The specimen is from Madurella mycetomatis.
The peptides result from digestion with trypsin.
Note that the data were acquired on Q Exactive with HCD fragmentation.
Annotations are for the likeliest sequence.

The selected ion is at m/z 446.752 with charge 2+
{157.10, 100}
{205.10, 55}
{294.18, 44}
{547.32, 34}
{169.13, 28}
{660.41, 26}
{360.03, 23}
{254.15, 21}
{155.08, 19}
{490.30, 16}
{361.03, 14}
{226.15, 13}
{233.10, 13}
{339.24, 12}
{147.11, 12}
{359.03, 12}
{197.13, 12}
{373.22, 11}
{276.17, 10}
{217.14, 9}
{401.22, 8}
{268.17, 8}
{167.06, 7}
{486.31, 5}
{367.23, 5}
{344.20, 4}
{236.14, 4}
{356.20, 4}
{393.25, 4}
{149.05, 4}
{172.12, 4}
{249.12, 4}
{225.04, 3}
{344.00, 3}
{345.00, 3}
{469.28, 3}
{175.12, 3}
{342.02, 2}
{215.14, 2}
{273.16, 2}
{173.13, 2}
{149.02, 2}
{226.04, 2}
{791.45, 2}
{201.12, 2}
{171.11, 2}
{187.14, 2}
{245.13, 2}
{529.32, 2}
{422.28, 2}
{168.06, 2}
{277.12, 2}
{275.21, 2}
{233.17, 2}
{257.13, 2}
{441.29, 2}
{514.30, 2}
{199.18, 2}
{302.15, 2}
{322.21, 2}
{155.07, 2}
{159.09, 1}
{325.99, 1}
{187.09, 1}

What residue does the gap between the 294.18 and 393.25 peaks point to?
The separation is 99.07, consistent with valine (V) at residue mass 99.07.

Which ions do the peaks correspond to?
y1+ 147.11
y2+ 294.18
y3+ 393.25
y4+ 490.30
y5+ 547.32
y6+ 660.41
y7+ 791.45
b2+ 233.10
y2-H2O+ 276.17
a2+ 205.10
internal-GPV 254.15
internal-IGP 268.17
internal-PVF 344.20
internal-IGPV 367.23
internal-GPVF 401.22

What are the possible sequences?
1. TMIGPVFK [99%]

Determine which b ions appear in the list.
b2.